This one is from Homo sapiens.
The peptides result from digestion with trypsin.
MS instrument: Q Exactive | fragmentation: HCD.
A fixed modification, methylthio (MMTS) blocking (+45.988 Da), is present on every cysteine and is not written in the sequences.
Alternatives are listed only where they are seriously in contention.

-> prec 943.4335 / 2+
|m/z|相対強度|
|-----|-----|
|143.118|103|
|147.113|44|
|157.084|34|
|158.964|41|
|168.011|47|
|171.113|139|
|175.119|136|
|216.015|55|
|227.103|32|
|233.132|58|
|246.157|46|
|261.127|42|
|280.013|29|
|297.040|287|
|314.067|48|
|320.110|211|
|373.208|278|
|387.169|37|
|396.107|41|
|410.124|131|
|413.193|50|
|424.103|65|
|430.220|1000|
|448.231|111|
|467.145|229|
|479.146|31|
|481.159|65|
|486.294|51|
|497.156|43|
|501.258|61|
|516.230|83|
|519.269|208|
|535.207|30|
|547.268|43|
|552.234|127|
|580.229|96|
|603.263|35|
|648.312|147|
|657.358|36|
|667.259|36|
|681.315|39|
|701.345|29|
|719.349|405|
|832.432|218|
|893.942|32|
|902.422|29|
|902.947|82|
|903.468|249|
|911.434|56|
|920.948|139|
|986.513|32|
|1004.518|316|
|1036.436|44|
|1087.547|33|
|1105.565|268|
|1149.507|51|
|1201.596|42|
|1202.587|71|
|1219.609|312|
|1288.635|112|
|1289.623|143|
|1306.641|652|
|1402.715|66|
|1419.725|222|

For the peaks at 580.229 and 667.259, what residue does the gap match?
The difference is 87.030, which corresponds to serine (S), residue mass 87.032.

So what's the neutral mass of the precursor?
1884.852 Da, which is the difference m/z − 1.00728 multiplied by 2.

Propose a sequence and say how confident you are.
AVCM[+15.9949]LSNTTAIAEAW[+15.9949]AR (90%)

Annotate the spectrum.
| m/z | ion |
|---|---|
| 430.220 | y3-H2O |
| 1306.641 | y12 |
| 719.349 | y6 |
| 1004.518 | y9 |
| 1219.609 | y11 |
| 297.040 | int(CM[+15.9949]) |
| 1105.565 | y10 |
| 903.468 | y8 |
| 467.145 | b4 |
| 1419.725 | y13 |
| 832.432 | y7 |
| 320.110 | b3 |
| 519.269 | y4 |
| 648.312 | y5 |
| 1289.623 | y12-NH3 |
| 171.113 | b2 |
| 175.119 | y1 |
| 410.124 | int(CM[+15.9949]L) |
| 552.234 | a5 |
| 1288.635 | y12-H2O |
| 448.231 | y3 |
| 143.118 | a2 |
| 580.229 | b5 |
| 516.230 | b5-CH4SO |
| 1202.587 | y11-NH3 |
| 501.258 | y4-H2O |
| 233.132 | int(M[+15.9949]L-CO) |
| 911.434 | precursor-CH4SO 2+ |
| 1149.507 | b11-H2O |
| 246.157 | y2 |
| 1036.436 | b10-H2O |
| 497.156 | int(CM[+15.9949]LS) |
| 261.127 | int(M[+15.9949]L) |
| 1201.596 | y11-H2O |
| 396.107 | int(VCM[+15.9949]) |
| 667.259 | b6 |
| 603.263 | b6-CH4SO |
| 1087.547 | y10-H2O |
| 986.513 | y9-H2O |

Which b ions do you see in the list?
b2, b3, b4, b5 and b6.